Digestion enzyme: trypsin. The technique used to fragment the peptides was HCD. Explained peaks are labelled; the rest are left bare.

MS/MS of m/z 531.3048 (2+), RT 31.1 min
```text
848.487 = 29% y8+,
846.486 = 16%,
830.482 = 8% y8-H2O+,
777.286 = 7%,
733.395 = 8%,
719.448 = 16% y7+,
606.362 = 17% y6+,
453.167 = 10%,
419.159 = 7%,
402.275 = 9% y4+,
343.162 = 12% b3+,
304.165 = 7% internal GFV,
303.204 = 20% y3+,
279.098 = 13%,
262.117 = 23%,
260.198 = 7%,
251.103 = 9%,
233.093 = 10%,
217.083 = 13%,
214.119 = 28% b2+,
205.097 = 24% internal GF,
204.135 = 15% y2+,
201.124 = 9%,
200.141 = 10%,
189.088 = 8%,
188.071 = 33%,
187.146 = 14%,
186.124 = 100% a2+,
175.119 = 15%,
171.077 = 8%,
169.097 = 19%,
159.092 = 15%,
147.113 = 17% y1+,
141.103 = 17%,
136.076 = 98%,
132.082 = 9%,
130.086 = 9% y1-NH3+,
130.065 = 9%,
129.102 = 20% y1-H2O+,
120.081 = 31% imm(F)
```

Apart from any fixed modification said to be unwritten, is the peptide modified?
No.

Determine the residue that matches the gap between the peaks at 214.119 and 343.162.
The residue mass of glutamate (E) is 129.043, which matches the gap of 129.043.

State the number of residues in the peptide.
10 amino acid residues.

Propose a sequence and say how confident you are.
NVEIGFVVGK 99%

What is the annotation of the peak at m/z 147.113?
The peak at m/z 147.113 comes from y1+, that is, the last residue (K), charge 1+.

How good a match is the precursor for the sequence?
The calculated value is m/z 531.3031, and the resulting error is +3.2 ppm.

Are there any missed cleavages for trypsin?
Zero.